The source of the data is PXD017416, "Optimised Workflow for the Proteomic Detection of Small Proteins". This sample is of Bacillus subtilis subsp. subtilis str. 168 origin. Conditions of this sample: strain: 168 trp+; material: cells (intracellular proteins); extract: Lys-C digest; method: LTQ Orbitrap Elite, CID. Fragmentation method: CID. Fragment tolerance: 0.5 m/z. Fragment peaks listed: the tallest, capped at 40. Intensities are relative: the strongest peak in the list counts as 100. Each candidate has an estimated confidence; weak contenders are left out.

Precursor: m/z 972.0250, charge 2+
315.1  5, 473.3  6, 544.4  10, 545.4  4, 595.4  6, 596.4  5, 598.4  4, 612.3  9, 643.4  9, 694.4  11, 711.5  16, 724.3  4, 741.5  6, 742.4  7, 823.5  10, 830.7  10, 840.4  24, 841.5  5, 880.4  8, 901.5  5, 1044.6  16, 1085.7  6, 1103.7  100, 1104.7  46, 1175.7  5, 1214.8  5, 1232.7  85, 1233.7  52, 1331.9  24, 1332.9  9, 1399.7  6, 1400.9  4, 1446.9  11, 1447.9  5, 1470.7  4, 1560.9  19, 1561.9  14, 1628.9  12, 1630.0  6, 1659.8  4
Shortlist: {"AIVVNDVEPYTVVAGTPAK": "confident, 99%"}
Mods: none; Molecular formula: C88H143N21O28; Theoretical neutral mass: 1942.0411 Da; Error: -2.9 ppm; Bonds covered: 12 of 18; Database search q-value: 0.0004; From protein: 2,3,4,5-tetrahydropyridine-2,6-dicarboxylate N-acetyltransferase (dapH, O34981); Location: 196-214; Measured neutral mass: 1942.035 Da; Termini: one end was not made by the enzyme; Order not fixed by the main ion series: A1-I2, P9-T11, G15-T16, P17-K19
Fragment matches: 315.1 y3, 473.3 y5, 544.4 y6, 643.4 y7, 742.4 y8, 1103.7 y11, 1232.7 y12, 1331.9 y13, 1446.9 y14, 1560.9 y15, 1659.8 y16, 830.7 y16++, 880.4 y17++, 612.3 b6, 711.5 b7, 840.4 b8, 1399.7 b13, 1470.7 b14, 1628.9 b16, 1085.7 y11-H2O, 1214.8 y12-H2O, 595.4 b6-NH3, 694.4 b7-NH3, 823.5 b8-NH3, 545.4 y6 iso1, 841.5 b8 iso1, 1104.7 y11 iso1, 1233.7 y12 iso1, 1332.9 y13 iso1, 1400.9 b13 iso1, 1447.9 y14 iso1, 1561.9 y15 iso1, 1630.0 b16 iso1